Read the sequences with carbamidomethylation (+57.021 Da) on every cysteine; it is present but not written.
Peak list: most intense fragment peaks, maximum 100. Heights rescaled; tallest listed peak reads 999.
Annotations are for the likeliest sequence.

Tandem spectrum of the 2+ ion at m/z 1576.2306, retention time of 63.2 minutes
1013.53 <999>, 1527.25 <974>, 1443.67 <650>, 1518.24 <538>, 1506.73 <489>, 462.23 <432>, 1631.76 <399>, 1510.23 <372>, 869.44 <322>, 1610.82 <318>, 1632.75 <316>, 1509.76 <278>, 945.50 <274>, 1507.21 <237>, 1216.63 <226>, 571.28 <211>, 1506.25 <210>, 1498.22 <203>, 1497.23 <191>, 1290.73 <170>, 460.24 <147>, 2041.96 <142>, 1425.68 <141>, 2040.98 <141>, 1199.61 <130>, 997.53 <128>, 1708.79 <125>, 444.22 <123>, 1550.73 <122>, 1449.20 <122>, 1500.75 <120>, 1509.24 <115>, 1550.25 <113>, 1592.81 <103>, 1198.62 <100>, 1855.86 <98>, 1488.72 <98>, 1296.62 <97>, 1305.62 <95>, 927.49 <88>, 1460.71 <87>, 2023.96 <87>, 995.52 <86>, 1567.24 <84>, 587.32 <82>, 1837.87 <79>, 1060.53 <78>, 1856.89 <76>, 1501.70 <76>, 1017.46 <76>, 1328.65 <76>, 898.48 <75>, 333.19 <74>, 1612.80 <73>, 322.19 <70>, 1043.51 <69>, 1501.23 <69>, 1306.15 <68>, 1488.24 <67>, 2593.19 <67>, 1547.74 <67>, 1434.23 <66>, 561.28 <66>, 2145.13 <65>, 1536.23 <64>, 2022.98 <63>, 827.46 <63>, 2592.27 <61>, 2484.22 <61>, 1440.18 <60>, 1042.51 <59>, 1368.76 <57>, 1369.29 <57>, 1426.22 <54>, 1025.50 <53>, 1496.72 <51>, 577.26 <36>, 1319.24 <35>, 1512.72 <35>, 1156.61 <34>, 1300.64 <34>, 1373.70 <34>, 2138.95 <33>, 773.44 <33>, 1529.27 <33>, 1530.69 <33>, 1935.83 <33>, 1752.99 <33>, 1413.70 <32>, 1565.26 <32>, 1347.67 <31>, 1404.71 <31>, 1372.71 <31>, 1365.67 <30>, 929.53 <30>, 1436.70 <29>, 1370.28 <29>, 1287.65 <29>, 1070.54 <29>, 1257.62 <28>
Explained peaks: 333.19 [y3+]; 444.22 [y4-H2O+]; 462.23 [y4+]; 571.28 [b5+]; 577.26 [y5+]; 927.49 [y9-H2O+]; 945.50 [y9+]; 995.52 [b9-H2O+]; 1013.53 [b9+]; 1042.51 [y10-H2O+]; 1043.51 [y10-NH3+]; 1060.53 [y10+]; 1198.62 [y11-H2O+]; 1199.61 [b10+]; 1216.63 [y11+]; 1296.62 [b23-H3PO4++]; 1328.65 [b11+]; 1425.68 [b12-H2O+]; 1434.23 [y25-H3PO4++]; 1440.18 [b26-H3PO4++]; 1443.67 [b12+]; 1527.25 [prec-H3PO4++]; 1567.24 [prec-H2O++]; 1610.82 [y15-H3PO4+]; 1708.79 [y15+]; 1837.87 [b16-H3PO4+]; 1935.83 [b16+]; 2040.98 [y18-H3PO4+]; 2138.95 [y18+]; 2592.27 [b23-H3PO4+]
Matches: {"GELRDTILDWEDS[Phospho]LPDRDLALADEASR": "60%"}
Neutral mass: 3150.447 Da

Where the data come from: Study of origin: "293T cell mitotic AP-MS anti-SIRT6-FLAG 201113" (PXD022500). The sample was taken from Homo sapiens. Recorded for this sample: strain: HEK293T; material: cells; treatment: paclitaxel (mitotic arrest); time: mitosis; medium: DMEM with 10% fetal bovine serum; extract: anti-FLAG immunoprecipitation, in-gel digest. The protease used was trypsin. Acquisition: HCD on Q Exactive HF.